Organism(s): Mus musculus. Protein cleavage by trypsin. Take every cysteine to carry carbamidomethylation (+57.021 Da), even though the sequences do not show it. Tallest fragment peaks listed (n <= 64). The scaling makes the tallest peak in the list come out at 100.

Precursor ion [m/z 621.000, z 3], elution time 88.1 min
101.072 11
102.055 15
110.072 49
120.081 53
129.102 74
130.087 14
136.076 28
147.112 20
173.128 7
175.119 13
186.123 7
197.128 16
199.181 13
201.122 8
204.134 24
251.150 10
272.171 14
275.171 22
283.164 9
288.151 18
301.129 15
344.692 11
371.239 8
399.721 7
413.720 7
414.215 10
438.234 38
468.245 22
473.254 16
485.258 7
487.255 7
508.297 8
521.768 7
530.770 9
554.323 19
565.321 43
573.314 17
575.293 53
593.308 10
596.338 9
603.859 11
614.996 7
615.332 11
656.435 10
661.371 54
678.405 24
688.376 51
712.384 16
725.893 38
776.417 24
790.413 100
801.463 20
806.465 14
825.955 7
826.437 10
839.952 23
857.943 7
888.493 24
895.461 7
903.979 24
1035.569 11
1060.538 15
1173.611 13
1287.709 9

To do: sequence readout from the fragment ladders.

The 3+ precursor ion, m/z 621.000, has neutral mass 1859.978 Da.

Reading the y ions from the C-terminus, with water plus a proton (19.018) as the start:
y1 147.112: +128.094 = K
y2 204.134: +57.022 = G
y3 275.171: +71.037 = A
y4 438.234: +163.063 = Y
y5 575.293: +137.059 = H
y6 688.376: +113.083 = L/I
y7 801.463: +113.087 = L/I
y8 888.493: +87.030 = S
y9 1035.569: +147.076 = F
Subtract the last y ion from the whole peptide (MH+): 825.42 = a gap (residues unknown)

Reading the b ions from the N-terminus, with a proton (1.007) as the start:
b(n) 468.245: +467.238 = a gap (residues unknown)
b(n) 596.338: +128.093 = K
b(n) 826.437: +230.099 = a gap (could be E + T, or M + V, in either order)
b(n) 1060.538: +234.101 = a gap (could be A + Y, or F + S, or H + P, in either order)
b(n) 1173.611: +113.073 = L/I

Reading, N- to C-terminus: (467.238 Da)K(230.099 Da)FSLLHYAGK (unresolved stretches are given as masses). L stands for leucine or isoleucine, which have the same mass.

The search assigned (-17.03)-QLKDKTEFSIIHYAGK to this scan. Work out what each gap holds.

(-17.03)-QLKD weighs 467.238, for the gap of 467.238.
TE weighs 230.090, for the gap of 230.099.
Its calculated mass is 1859.978 Da, and the precursor gives 1859.978.

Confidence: 99%
Identified fragments: 101.072 -> Imm-Q, 102.055 -> Imm-E, 110.072 -> Imm-H, 120.081 -> Imm-F, 129.102 -> y_1-18, 130.087 -> y_1-17, 136.076 -> Imm-Y, 147.112 -> y_1, 173.128 -> internal-SI-28, 186.123 -> y_2-18, 197.128 -> a_2, 201.122 -> internal-SI, 204.134 -> y_2, 251.150 -> internal-IH, 275.171 -> y_3, 288.151 -> y_5^2, 301.129 -> internal-HY, 344.692 -> y_6^2, 413.720 -> b_7^2, 414.215 -> internal-IHY, 438.234 -> y_4, 468.245 -> b_4, 487.255 -> b_8^2, 521.768 -> b_9-18^2, 530.770 -> b_9^2, 575.293 -> y_5, 596.338 -> b_5, 614.996 -> precursor-18^3, 615.332 -> precursor-17^3, 688.376 -> y_6, 712.384 -> b_12^2, 801.463 -> y_7, 826.437 -> b_7, 857.943 -> b_15^2, 888.493 -> y_8, 1035.569 -> y_9, 1060.538 -> b_9, 1173.611 -> b_10